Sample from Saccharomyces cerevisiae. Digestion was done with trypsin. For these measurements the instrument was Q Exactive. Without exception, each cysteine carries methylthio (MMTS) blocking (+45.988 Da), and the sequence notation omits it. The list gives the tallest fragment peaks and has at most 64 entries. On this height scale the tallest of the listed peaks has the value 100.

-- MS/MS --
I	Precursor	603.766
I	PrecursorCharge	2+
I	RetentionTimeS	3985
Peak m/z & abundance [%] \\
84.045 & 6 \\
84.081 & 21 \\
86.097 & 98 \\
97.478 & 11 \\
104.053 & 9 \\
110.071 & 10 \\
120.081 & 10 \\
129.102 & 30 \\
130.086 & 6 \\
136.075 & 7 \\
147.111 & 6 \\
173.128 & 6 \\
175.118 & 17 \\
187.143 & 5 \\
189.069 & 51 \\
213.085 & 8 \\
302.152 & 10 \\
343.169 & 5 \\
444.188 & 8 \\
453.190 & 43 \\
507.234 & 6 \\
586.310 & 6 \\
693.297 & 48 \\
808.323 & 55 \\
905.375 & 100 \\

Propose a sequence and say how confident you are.
MGLPDGESNMR
ID confidence: 99%

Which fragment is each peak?
905.375 y8, 86.097 immonium L/I, 808.323 y7, 189.069 b2, 693.297 y6, 453.190 y8++, 175.118 y1, 302.152 b3, 104.053 immonium M, 444.188 y8-H2O++, 213.085 internal-PD, 507.234 y4, 84.045 immonium E-H2O